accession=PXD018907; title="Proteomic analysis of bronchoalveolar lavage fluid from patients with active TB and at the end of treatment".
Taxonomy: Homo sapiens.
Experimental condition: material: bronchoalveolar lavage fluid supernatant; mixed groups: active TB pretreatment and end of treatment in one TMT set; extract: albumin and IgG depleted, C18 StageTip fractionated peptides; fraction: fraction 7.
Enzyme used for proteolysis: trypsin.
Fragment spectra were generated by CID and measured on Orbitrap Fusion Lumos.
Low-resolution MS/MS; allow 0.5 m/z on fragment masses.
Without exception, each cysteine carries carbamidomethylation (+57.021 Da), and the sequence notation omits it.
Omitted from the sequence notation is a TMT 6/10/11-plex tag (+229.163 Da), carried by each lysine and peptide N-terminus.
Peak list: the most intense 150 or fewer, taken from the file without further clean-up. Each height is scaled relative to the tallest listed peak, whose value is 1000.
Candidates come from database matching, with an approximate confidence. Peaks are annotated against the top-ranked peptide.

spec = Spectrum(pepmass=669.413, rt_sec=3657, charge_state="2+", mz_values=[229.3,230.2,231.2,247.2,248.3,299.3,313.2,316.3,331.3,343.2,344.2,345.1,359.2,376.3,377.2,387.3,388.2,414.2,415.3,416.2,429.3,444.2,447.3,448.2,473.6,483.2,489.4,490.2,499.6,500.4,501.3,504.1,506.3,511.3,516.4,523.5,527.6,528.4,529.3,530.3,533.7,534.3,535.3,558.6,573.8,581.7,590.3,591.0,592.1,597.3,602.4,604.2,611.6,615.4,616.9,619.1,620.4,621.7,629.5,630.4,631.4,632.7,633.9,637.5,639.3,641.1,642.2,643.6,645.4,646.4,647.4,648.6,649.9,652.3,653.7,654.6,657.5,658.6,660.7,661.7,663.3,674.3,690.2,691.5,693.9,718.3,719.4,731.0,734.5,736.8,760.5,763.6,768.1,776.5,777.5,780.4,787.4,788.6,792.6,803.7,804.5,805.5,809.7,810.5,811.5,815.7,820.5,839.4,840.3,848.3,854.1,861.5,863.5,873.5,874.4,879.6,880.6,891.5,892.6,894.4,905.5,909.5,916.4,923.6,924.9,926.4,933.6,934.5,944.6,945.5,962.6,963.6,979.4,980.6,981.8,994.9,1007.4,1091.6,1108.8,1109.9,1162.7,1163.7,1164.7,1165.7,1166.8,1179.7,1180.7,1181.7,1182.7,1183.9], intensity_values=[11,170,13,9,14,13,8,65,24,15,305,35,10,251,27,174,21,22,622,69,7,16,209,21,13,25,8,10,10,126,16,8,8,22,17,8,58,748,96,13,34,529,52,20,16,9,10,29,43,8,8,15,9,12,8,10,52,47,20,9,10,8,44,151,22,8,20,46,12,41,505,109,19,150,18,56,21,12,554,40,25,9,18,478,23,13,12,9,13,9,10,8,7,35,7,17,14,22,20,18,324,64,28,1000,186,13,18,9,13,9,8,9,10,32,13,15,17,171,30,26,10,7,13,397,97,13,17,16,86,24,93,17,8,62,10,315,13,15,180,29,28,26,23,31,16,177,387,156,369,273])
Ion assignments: 316.3 [a1], 344.2 [b1], 376.3 [y1], 377.2 [y1 isotope], 387.3 [a2], 415.3 [b2], 416.2 [b2 isotope], 447.3 [y2], 448.2 [y2 isotope], 500.4 [a3], 511.3 [b3-NH3], 528.4 [b3], 529.3 [b3 isotope], 534.3 [y3], 535.3 [y3 isotope], 629.5 [y4-H2O], 647.4 [y4], 648.6 [y4 isotope], 660.7 [p-H2O++], 691.5 [b4], 776.5 [a5], 792.6 [y5-H2O], 804.5 [b5], 805.5 [b5 isotope], 810.5 [y5], 811.5 [y5 isotope], 873.5 [b6-H2O], 874.4 [b6-H2O isotope], 891.5 [b6], 892.6 [b6 isotope], 923.6 [y6], 944.6 [b7-H2O], 962.6 [b7], 963.6 [b7 isotope]
Call: NAIYLSAK (confidence 99%)
Modifications: only the fixed ones
Bonds covered: 7 of 7
From protein: Plasma protease C1 inhibitor (SERPING1, P05155)
Residues: 291-298
Organism: Homo sapiens
Cleavage: one end was not made by the enzyme
Order taken from the database: none